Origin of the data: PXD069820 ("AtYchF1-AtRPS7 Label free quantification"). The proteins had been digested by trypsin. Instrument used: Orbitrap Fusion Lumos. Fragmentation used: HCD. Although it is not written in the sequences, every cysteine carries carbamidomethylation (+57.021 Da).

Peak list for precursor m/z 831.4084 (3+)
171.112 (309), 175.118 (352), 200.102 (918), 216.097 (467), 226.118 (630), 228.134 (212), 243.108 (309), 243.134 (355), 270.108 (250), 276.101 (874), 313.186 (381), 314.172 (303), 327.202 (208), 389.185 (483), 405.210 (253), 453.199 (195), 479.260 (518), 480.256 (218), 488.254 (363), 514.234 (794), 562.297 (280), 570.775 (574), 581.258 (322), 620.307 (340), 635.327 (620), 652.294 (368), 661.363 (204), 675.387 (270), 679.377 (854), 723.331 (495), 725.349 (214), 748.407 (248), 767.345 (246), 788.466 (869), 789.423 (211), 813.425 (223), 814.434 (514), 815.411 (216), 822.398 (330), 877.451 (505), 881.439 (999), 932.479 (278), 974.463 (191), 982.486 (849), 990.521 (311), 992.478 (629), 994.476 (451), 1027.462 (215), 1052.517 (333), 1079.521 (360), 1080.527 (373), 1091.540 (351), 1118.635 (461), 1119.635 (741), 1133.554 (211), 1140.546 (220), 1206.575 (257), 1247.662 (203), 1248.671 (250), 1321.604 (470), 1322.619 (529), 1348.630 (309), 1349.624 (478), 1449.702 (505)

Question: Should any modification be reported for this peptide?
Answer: Nope.

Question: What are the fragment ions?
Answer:
m/z 175.118: y(1)
m/z 276.101: b(3)
m/z 313.186: internal-PSK
m/z 389.185: b(4)
m/z 488.254: b(5)
m/z 635.327: y(5)
m/z 652.294: y(11)-H2O²⁺
m/z 725.349: y(12)²⁺
m/z 748.407: y(6)
m/z 877.451: y(7)
m/z 881.439: y(15)²⁺
m/z 974.463: y(8)-H2O
m/z 992.478: y(8)
m/z 994.476: b(18)-NH3²⁺
m/z 1052.517: y(18)²⁺
m/z 1091.540: y(9)
m/z 1206.575: y(10)
m/z 1321.604: y(11)
m/z 1449.702: y(12)

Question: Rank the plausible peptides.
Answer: SGMLVQDPSKKDDVDEIFNQAR
Certainty: 99%

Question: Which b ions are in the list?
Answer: b3, b4 and b5.

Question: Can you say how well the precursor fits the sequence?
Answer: Theoretical m/z 831.4077; mass error +0.8 ppm.

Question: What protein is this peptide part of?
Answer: Plant UBX domain-containing protein 4 (PUX4, Q8RWU7), residues 49 to 70; number of other genes with the same peptide: 1.

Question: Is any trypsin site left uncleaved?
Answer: 2; cleavage was missed after K10 and K11.